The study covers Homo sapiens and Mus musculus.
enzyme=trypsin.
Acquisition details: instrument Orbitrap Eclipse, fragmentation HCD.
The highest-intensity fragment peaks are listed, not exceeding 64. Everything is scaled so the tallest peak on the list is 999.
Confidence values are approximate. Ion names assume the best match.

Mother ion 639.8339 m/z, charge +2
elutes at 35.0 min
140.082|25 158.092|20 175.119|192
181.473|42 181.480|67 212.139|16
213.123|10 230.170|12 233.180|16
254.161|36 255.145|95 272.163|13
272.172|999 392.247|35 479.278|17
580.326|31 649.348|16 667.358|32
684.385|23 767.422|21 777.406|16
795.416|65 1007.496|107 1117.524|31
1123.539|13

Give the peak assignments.
175.119 = y1+ | 272.172 = y2+ | 392.247 = b1+ | 479.278 = b2+ | 580.326 = b3+ | 667.358 = b4+ | 795.416 = b5+ | 1007.496 = b7+ | 158.092 = y1-NH3+ | 254.161 = y2-H2O+ | 255.145 = y2-NH3+ | 649.348 = b4-H2O+ | 777.406 = b5-H2O+ | 767.422 = a5+

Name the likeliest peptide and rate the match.
[+304.2071]-SSTSQPDPR (0.99)

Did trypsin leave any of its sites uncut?
The peptide contains none.

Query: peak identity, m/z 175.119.
Identity of m/z 175.119: y1+ - the last residue (R), charge 1+.

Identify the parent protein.
Receptor expression-enhancing protein 2 (Reep2, Q8VCD6, Mus musculus), residues 198 to 206.